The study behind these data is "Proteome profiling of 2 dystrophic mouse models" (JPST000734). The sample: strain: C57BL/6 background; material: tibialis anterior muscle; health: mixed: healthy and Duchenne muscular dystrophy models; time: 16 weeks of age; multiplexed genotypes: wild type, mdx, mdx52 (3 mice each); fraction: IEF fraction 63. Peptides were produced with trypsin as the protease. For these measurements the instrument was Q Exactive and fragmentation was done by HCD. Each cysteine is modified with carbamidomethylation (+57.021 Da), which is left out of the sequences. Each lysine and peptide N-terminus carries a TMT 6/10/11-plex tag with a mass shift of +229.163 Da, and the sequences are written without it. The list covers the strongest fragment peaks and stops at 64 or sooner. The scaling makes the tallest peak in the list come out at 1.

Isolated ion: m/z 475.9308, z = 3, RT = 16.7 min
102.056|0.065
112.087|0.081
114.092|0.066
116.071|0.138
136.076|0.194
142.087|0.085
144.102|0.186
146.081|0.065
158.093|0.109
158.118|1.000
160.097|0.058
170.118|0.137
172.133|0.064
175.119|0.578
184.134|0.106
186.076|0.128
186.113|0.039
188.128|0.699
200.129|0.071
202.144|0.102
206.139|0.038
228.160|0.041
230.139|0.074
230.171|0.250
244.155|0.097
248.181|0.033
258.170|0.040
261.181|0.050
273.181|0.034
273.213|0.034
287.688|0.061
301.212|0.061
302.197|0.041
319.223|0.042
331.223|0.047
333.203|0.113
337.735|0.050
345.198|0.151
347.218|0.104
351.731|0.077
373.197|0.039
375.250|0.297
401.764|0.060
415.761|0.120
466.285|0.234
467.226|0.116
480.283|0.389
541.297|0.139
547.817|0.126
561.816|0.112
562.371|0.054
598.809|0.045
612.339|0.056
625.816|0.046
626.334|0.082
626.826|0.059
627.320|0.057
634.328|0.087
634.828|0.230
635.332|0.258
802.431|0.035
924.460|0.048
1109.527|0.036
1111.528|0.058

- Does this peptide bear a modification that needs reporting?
  No, nothing to report.

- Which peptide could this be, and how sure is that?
  DKQEYER (98%)

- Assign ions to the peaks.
    175.119 y1
  467.226 y3
  541.297 y6 2+
  345.198 b1
  351.731 b2 2+
  415.761 b3 2+
  480.283 b4 2+
  561.816 b5 2+
  626.334 b6 2+
  158.093 y1-NH3
  102.056 imm. E
  112.087 imm. R-NH3
  136.076 imm. Y
  230.171 whole tag

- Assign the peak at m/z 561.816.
  m/z 561.816 represents b5 2+, namely the first 5 residues (DKQEY), charge 2+.